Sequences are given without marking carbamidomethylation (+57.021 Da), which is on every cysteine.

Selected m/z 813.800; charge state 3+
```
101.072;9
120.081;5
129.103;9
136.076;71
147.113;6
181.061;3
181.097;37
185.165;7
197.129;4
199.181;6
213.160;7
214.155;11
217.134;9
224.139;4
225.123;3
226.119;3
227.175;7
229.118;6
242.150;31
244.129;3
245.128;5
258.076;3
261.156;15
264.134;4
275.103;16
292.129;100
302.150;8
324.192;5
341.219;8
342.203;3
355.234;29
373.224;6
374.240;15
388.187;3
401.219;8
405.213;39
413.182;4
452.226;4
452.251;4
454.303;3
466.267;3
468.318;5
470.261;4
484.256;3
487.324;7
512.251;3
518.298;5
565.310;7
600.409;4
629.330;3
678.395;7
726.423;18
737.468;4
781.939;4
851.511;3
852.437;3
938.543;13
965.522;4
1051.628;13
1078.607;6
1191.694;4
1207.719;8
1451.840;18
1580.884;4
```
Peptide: YQLLQLVEPFGVISNHLILNK at M+1
Certainty: 90%
Formula: C115H184N28O30
Theoretical neutral mass: 2437.3733 Da
Cleavages seen: 15 of 20
Fragment assignments: 292.129 [b2]; 136.076 [imm Y]; 405.213 [b3]; 242.150 [internal QL]; 355.234 [internal QLL]; 726.423 [y13 2+]; 1451.840 [y13]; 275.103 [b2-NH3]; 374.240 [y3]; 261.156 [y2]; 1051.628 [y9]; 938.543 [y8]; 214.155 [internal QL-CO]; 129.103 [y1-H2O]; 101.072 [imm Q]; 217.134 [internal PF-CO]; 302.150 [internal PFG]; 341.219 [internal QLV]; 401.219 [internal PFGV]; 1207.719 [y11]; 213.160 [internal LV]; 487.324 [y4]; 227.175 [internal LL]; 185.165 [internal LV-CO]; 199.181 [internal LL-CO]; 229.118 [internal VE]; 147.113 [y1]; 518.298 [b4]; 324.192 [internal LVE-H2O]; 120.081 [imm F]; 245.128 [internal PF]; 468.318 [internal LLQL]; 781.939 [y14-H2O 2+]; 737.468 [y6]; 1580.884 [y14]; 600.409 [y5]; 452.226 [internal ISNH]; 470.261 [internal QLVE]; 264.134 [a2]; 244.129 [y2-NH3]; 388.187 [b3-NH3]; 342.203 [internal LVE]; 454.303 [internal LQLV]; 629.330 [b5-NH3]; 851.511 [y7]

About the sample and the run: Species: Homo sapiens. Conditions of this sample: strain: HEK293; material: cells; method: SILAC labelling; fraction: 13. Proteins were digested with trypsin. The fragmentation method was HCD.